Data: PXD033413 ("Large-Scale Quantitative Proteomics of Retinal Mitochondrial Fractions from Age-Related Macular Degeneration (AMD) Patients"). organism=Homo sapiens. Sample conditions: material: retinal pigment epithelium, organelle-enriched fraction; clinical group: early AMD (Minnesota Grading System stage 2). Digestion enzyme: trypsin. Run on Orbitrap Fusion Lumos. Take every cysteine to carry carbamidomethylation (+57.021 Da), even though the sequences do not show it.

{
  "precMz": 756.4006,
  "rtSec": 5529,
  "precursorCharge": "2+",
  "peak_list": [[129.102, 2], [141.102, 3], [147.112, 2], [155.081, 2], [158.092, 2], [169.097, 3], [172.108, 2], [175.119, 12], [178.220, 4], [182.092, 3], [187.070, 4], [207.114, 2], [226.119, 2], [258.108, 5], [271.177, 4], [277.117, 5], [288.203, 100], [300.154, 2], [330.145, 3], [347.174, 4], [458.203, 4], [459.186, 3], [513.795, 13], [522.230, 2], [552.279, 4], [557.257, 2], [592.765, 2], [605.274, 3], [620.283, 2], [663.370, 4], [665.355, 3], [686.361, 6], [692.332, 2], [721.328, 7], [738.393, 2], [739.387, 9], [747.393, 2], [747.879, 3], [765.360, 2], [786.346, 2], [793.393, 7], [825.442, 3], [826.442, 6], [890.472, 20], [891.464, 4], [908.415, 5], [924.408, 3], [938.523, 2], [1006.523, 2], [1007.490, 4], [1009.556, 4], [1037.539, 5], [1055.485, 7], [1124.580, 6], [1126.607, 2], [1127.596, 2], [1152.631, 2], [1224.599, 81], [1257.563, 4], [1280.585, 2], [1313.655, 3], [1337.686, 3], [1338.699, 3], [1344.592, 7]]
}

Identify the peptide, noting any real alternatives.
GEALDALRPWDLR
P(correct): 99%

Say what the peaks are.
  175.119 y1
  288.203 y2
  686.361 y5
  513.795 y8++
  663.370 y11++
  187.070 b2
  258.108 b3
  557.257 b6
  826.442 b8
  1224.599 b11
  1337.686 b12
  158.092 y1-NH3
  271.177 y2-NH3
  825.442 y6-NH3
  938.523 y7-NH3
  1009.556 y8-NH3
  1124.580 y9-NH3
  747.393 prec-H2O++
  300.154 internal-ALD
  1338.699 b12 iso1